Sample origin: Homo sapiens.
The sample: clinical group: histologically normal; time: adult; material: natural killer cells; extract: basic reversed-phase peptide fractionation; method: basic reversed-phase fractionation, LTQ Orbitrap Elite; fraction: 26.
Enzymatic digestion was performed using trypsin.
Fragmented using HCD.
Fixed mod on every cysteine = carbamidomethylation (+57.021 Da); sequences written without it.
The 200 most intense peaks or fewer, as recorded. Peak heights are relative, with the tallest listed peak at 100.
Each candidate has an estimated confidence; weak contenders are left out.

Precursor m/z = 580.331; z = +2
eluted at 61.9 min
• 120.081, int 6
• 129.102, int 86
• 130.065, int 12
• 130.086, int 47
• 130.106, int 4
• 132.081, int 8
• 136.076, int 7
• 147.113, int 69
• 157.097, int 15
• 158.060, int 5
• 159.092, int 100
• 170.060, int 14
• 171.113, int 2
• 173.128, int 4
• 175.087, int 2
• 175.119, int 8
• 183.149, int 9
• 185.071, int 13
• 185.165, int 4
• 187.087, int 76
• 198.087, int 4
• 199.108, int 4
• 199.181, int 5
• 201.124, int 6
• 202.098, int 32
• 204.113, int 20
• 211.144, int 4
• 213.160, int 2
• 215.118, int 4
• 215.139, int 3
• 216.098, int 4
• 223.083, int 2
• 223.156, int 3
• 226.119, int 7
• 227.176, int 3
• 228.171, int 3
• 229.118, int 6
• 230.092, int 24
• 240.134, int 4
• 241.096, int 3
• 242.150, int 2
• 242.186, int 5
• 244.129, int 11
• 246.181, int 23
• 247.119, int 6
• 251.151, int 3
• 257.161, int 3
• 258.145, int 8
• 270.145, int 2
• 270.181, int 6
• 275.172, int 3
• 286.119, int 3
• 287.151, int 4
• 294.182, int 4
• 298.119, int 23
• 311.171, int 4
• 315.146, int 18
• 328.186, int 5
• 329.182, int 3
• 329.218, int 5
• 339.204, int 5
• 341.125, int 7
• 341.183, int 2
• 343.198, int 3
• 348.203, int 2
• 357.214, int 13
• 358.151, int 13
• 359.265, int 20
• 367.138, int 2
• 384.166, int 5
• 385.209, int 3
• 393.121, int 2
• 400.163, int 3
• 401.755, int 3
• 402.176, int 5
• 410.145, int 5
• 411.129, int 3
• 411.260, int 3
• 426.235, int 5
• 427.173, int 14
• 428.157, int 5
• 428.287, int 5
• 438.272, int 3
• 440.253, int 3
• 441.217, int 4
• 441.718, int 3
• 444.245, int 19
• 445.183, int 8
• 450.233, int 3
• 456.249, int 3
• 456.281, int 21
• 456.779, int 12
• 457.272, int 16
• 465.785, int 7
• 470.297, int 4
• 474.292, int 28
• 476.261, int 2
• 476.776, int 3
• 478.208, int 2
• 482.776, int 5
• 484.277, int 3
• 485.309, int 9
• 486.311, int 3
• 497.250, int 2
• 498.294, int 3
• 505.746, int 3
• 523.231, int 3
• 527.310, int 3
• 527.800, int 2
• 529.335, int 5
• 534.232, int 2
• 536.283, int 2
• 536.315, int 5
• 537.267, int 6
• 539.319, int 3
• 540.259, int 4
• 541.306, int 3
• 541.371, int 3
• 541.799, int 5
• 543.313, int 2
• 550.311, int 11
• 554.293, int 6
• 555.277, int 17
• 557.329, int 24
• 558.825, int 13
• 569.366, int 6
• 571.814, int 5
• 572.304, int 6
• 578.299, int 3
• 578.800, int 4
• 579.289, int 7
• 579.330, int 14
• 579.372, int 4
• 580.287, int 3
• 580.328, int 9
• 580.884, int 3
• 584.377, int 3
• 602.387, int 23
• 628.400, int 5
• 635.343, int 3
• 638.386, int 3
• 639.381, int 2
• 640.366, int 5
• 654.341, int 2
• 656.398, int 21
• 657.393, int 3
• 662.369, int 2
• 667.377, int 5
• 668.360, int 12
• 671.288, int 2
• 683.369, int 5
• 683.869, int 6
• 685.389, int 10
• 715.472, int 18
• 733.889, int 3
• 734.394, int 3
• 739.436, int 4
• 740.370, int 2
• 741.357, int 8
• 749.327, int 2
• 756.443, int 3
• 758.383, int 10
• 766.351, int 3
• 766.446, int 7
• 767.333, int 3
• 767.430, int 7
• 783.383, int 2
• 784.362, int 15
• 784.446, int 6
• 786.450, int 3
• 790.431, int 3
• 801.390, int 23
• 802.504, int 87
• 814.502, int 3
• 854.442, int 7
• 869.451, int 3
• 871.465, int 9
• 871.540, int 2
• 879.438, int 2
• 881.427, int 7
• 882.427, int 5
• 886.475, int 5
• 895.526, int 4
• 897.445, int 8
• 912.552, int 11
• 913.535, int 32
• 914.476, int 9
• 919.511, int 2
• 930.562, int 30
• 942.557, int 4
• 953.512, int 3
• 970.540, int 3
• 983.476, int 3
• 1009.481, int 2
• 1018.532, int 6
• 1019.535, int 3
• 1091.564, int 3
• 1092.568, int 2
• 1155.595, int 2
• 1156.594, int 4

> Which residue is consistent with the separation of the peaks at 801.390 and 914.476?
Observed 113.086, residue mass 113.084, matched to leucine or isoleucine (L/I).

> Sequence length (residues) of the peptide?
Peptide length = 9 residues.

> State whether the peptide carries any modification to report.
Yes; carbamylation on the N-terminus.

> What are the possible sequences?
{"[+43.0058]-WQSLKDLVK": 0.99}

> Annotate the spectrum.
imm(W) = 159.092, y7 = 802.504, y1-18 = 129.102, y1 = 147.113, y1-17 = 130.086, a1 = 202.098, y8-17 = 913.535, y8 = 930.562, y4 = 474.292, b1 = 230.092, b6 = 801.390, y2 = 246.181, y5 = 602.387, y4-18 = 456.281, y3 = 359.265, internal-SLKD = 444.245, y6 = 715.472, b6-17 = 784.362, b3-18 = 427.173, internal-LKD = 357.214, b2 = 358.151, y8-18 = 912.552, internal-KD = 244.129, b7 = 914.476, parent^2+ = 580.328, b3 = 445.183, b7-17 = 897.445, y8^2+ = 465.785, b2-17 = 341.125, internal-DL = 229.118, internal-SL = 201.124, internal-SLK = 329.218, internal-LK = 242.186, b3-17 = 428.157, parent-17^2+ = 571.814, internal-DLV = 328.186, a7 = 886.475, internal-QS = 216.098, b4-18 = 540.259, internal-SL-28 = 173.128, internal-LV-28 = 185.165, internal-QS-18 = 198.087, internal-QSL-18 = 311.171, internal-LKDL = 470.297, y1-18 13C = 130.106, y7^2+ = 401.755, y2-18 = 228.171, internal-QSL = 329.182, y5-18 = 584.377, internal-LV = 213.160, b6-18 = 783.383

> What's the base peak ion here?
The ion imm(W) accounts for m/z 159.092: the immonium ion of tryptophan.

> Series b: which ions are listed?
b1, b2, b3, b6 and b7.

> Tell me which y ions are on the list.
y1, y2, y3, y4, y5, y6, y7 and y8.